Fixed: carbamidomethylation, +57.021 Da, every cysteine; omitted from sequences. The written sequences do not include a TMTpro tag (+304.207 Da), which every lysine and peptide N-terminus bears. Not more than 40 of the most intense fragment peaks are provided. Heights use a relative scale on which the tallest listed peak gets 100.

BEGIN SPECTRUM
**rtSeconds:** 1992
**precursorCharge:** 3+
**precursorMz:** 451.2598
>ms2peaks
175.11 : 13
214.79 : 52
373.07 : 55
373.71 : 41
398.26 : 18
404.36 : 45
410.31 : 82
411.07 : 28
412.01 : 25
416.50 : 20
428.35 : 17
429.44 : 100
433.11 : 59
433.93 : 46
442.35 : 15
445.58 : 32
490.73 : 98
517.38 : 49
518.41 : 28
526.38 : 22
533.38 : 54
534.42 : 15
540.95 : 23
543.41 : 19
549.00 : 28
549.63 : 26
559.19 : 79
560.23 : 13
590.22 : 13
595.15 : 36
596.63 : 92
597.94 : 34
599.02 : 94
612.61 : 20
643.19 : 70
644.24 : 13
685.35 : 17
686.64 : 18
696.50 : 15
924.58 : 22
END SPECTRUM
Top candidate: VEYIDRPR
Assignment confidence: 0.99
Modifications: only the fixed ones | Molecular formula: C54[13C]7H99N15[15N]2O17 | Theoretical neutral mass: 1350.7580 Da | Error: -0.3 ppm | Backbone bonds with an ion: 7 of 7 | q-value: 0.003 | Observed mass: 1350.758 Da | Order not shown by the fragments: none
Fragment matches:
175.11: y_1
214.79: y_3^2
404.36: b_1
410.31: y_6^2 or y_3-H2O
428.35: y_3
445.58: precursor-H2O^3
533.38: b_2
534.42: b_2 iso1
540.95: b_6^2
543.41: y_4
696.50: b_3
924.58: b_5

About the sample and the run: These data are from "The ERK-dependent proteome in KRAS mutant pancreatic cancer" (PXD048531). The sample was taken from Homo sapiens. Urea lysis, reduction/alkylation, LysC/trypsin digestion, TMTpro 16-plex labelling, high-pH RP fractionation (24 proteome fractions; Fe-NTA then TiO2 phosphoenrichment), nanoLC C18 120 min on Orbitrap Fusion Lumos, SPS-MS3 for proteome, HCD MS2 for phosphoproteome. Sample details: material: cultured cells; health: pancreatic ductal adenocarcinoma (KRAS mutant); extract: total peptides (global proteome); multiplexed conditions: SCH772984 1 uM vs vehicle (DMSO), 1 h and 24 h; fraction: 16. Digestion was done with trypsin. Acquired on Orbitrap Fusion Lumos with CID. Fragments were measured at unit resolution, so match them within 0.5 m/z.